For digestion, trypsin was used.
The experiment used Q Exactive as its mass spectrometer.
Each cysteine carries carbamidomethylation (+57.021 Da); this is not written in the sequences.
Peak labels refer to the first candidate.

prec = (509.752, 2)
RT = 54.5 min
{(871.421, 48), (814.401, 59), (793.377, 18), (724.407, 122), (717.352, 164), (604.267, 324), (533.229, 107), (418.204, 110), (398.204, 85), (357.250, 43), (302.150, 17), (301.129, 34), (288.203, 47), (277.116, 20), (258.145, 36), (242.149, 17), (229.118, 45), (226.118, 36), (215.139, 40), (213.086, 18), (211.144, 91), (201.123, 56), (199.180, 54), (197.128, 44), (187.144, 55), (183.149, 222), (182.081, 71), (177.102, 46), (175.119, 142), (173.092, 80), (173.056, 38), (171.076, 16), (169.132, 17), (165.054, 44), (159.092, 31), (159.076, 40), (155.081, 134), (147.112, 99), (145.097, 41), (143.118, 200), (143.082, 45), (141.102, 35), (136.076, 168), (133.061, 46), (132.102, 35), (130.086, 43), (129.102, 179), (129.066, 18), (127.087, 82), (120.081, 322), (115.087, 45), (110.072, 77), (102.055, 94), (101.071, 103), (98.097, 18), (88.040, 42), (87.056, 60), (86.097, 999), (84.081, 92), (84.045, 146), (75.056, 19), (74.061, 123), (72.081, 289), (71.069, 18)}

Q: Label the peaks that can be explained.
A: 86.097 [imm. L/I]; 604.267 [y5]; 120.081 [imm. F]; 717.352 [y6]; 84.045 [imm. Q-NH3]; 175.119 [y1]; 418.204 [y3]; 533.229 [y4]; 101.071 [imm. Q]; 814.401 [y7]; 871.421 [y8]; 177.102 [a2]; 88.040 [imm. D]; 302.150 [b3]

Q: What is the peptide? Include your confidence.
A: FGPLADQDR (99%)

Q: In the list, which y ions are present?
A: y1, y3, y4, y5, y6, y7 and y8.

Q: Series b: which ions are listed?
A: b3.

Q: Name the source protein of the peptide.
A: NADH dehydrogenase [ubiquinone] flavoprotein 1, mitochondrial (ndufv1, Q6AZA2), residues 63 to 71.

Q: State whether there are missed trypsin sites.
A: Zero.